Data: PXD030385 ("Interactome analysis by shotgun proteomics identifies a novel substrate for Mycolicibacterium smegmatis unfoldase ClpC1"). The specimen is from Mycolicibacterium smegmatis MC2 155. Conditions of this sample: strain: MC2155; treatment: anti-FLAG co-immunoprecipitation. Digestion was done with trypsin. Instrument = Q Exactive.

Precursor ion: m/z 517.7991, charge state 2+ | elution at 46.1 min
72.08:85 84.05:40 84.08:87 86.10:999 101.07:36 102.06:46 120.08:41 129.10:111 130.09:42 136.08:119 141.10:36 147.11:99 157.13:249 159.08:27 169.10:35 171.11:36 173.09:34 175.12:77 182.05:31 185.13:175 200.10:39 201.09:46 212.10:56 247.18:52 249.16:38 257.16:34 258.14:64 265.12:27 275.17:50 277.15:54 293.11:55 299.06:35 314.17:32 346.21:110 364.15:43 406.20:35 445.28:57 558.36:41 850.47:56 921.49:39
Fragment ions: [(147.11, "y1 +K"), (275.17, "y2 +Q"), (346.21, "y3 +A"), (445.28, "y4 +V"), (558.36, "y5 +L"), (850.47, "y7 +EY"), (185.13, "b2 +IA"), (314.17, "b3 +E"), (129.10, "y1-H2O"), (130.09, "y1-NH3"), (257.16, "y2-H2O"), (258.14, "y2-NH3"), (157.13, "a2"), (171.11, "int(VA)"), (173.09, "int(AE-CO)"), (200.10, "int(AQ)"), (201.09, "int(AE)"), (249.16, "int(YL-CO)"), (265.12, "int(EY-CO)"), (277.15, "int(YL)"), (293.11, "int(EY)"), (364.15, "int(AEY)"), (406.20, "int(EYL)"), (72.08, "Imm-V"), (84.05, "Imm-E-H2O"), (84.08, "Imm-K-NH3"), (86.10, "Imm-L/I"), (101.07, "Imm-Q"), (102.06, "Imm-E"), (136.08, "Imm-Y")]
Peptide: IAEYLVAQK
How sure: almost certain, 99%
Mass error: +2.8 ppm; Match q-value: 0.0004; Source protein: Electron transfer flavoprotein subunit beta (etfB, I7G6A9); Species: Mycolicibacterium smegmatis; Residues whose order the peaks leave open: I1-A2